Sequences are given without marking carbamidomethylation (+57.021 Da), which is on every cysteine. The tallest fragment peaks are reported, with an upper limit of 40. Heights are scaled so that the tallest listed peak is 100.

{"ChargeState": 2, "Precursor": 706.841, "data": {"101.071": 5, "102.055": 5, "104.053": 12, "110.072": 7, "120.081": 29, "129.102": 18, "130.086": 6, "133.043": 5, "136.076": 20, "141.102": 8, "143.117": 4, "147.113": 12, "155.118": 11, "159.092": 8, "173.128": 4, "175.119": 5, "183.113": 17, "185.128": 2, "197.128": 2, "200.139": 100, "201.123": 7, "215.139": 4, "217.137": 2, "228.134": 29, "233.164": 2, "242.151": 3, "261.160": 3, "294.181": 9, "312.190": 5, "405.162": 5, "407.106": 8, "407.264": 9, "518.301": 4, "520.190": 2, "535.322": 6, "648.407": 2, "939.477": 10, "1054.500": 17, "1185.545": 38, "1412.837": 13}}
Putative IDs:
1. NIMDCMLQLFK (99%)
Modified residues: only the fixed ones | Elemental formula: C61H101N15O17S3 | Calculated mass: 1411.6662 Da | Share of listed intensity explained: 73% | Backbone bonds with an ion: 8 of 10 | Protein's organism: Nematostella vectensis | Neutral mass: 1411.667 Da | Order not fixed by the main ion series: N1-I2, C5-M6
Peak assignments: 101.071 immonium Q, 104.053 immonium M, 120.081 immonium F, 129.102 y(1)-H2O, 130.086 y(1)-NH3, 133.043 immonium C(cam), 147.113 y(1), 200.139 a(2), 228.134 b(2), 233.164 int(LF-CO), 242.151 int(LQ), 261.160 int(LF), 294.181 y(2), 405.162 int(CML), 407.106 int(MDC), 407.264 y(3), 518.301 y(4)-NH3, 520.190 int(IMDC), 535.322 y(4), 648.407 y(5), 939.477 y(7), 1054.500 y(8), 1185.545 y(9)

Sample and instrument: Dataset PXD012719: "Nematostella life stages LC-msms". The sample was prepared from Nematostella vectensis. Digestion enzyme: trypsin. Spectra were acquired on Q Exactive. Fragment m/z values are singly charged equivalents where a charge could be assigned, and as recorded otherwise.